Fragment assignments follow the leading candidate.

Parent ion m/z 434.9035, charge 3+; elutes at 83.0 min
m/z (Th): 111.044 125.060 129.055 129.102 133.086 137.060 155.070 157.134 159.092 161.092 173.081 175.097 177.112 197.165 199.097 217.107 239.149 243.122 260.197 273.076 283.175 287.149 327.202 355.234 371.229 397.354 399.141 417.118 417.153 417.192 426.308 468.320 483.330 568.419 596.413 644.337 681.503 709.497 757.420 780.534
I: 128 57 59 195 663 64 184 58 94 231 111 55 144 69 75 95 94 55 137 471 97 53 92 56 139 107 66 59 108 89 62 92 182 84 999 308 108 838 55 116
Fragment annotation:
mz,ion
260.197,y2
371.229,b3
177.112,b3-18^2+
159.092,Imm-W
Sequence: KELEEEWVKL
Confidence in the match: low
Precursor neutral mass: 1301.689 Da
Probable second peptide in the scan: KLAVALLAA (2+), giving y2 161.092, b5 483.330, b6 596.413, b7 709.497, b8 780.534

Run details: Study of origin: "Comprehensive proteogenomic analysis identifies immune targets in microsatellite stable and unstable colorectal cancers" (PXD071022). The sample derives from Homo sapiens. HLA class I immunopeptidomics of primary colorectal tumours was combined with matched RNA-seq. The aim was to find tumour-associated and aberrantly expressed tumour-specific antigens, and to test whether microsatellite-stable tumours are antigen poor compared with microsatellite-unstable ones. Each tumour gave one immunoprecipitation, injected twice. Sample conditions: material: primary tumor tissue (colon); clinical group: colorectal adenocarcinoma; extract: HLA class I peptides (W6/32 immunoprecipitation). Prep note: protease digestion skipped. Mass spectrometer used: Orbitrap Ascend.